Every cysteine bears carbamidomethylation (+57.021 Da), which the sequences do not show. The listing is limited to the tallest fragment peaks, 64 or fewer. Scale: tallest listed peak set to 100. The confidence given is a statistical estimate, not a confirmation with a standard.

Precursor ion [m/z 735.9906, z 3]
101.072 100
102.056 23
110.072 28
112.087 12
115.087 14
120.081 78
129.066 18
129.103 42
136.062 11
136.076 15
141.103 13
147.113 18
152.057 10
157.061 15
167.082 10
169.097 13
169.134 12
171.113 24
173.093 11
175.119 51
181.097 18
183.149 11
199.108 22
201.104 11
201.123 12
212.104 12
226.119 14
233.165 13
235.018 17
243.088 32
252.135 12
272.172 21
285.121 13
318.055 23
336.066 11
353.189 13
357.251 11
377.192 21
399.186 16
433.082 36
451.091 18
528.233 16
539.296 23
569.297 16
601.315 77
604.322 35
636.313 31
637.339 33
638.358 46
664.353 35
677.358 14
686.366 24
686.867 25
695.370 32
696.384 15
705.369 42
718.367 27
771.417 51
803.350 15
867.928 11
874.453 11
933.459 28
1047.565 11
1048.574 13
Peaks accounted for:
101.072,immonium Q
102.056,immonium E
110.072,immonium H
120.081,immonium F
129.103,y(1)-H2O
147.113,y(1)
157.061,b(2)-H2O
285.121,b(3)-H2O
353.189,y(3)-H2O
539.296,y(5)
705.369,y(7)-H3PO4
803.350,y(7)
933.459,y(9)-H3PO4
ID: SSQPTPTAEEFPMPS(ph)PAHSK - 60%; or something unlisted - 40%

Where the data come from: The sample material stems from Neurospora crassa. Conditions of this sample: strain: FGSC 2489; genotype: wild type; medium: Vogel's salts, pre-grown on 2% sucrose; treatment: cellobiose; dose: 0.5%; time: 2 minute; extract: IMAC phosphopeptide enrichment. The digest was prepared with trypsin. These spectra were measured on Q Exactive.